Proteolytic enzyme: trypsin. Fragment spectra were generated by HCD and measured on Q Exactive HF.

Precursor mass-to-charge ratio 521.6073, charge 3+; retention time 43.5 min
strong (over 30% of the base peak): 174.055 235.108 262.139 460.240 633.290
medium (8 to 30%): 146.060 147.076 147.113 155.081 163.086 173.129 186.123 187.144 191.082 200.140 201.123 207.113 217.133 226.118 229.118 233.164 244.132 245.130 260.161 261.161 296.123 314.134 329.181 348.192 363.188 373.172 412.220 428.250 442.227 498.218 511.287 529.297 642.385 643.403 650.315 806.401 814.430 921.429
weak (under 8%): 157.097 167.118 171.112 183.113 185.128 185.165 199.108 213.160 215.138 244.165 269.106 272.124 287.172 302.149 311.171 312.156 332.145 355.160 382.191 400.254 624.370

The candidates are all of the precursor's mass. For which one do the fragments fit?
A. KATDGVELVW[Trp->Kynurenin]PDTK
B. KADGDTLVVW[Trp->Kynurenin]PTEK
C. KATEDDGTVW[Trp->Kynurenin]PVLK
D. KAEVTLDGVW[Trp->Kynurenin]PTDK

Best fit: D
Matched fragment ions of the b and y series: 6 for A, 2 for B, 2 for C and 13 for D.

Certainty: high
Interpreted peaks: 147.113: y1, 157.097: int. GV, 171.112: int. PT-CO, 173.129: int. VT-CO, 183.113: b2-NH3, 187.144: int. TL-CO, 199.108: int. PT, 200.140: b2, 201.123: int. VT, 215.138: int. TL, 229.118: int. EV, 262.139: y2, 272.124: int. DGV, 296.123: int. PTD-H2O, 311.171: b3-H2O, 312.156: b3-NH3, 314.134: int. PTD, 329.181: b3, 363.188: y3, 400.254: a4, 428.250: b4, 442.227: y4-H2O, 460.240: y4, 511.287: b5-H2O, 529.297: b5, 624.370: b6-H2O, 633.290: y5-NH3, 642.385: b6, 650.315: y5, 806.401: y7, 814.430: b8, 921.429: y8